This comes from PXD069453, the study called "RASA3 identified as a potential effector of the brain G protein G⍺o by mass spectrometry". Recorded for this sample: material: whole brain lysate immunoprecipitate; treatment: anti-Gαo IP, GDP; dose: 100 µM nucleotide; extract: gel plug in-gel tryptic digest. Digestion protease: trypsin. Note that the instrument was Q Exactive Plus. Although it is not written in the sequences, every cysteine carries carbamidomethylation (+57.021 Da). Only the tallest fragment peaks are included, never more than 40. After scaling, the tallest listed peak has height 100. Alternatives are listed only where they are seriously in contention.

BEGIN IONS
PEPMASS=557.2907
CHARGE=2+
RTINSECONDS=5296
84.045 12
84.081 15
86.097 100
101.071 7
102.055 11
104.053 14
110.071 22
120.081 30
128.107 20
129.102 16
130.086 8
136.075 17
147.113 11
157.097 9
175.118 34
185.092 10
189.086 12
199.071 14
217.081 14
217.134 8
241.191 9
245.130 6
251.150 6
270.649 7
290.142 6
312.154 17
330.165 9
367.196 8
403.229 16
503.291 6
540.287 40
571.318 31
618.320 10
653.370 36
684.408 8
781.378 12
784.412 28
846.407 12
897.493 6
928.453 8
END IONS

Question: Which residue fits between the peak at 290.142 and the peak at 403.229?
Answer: The match is leucine or isoleucine (L/I): gap 113.087, residue mass 113.084.

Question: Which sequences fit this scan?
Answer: ESLMLHLDR (prob. 99%)

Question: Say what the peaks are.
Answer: imm. E-H2O at 84.045, imm. L/I at 86.097, a_1 at 102.055, imm. M at 104.053, imm. H at 110.071, y_1 at 175.118, a_2 at 189.086, b_2-H2O at 199.071, b_2 at 217.081, internal-LM-CO at 217.134, internal-LM at 245.130, internal-LH at 251.150, y_4(2+) at 270.649, y_2 at 290.142, b_3-H2O at 312.154, b_3 at 330.165, y_3 at 403.229, y_4 at 540.287, y_5 at 653.370, y_6 at 784.412, y_7 at 897.493

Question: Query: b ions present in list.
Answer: b2 and b3.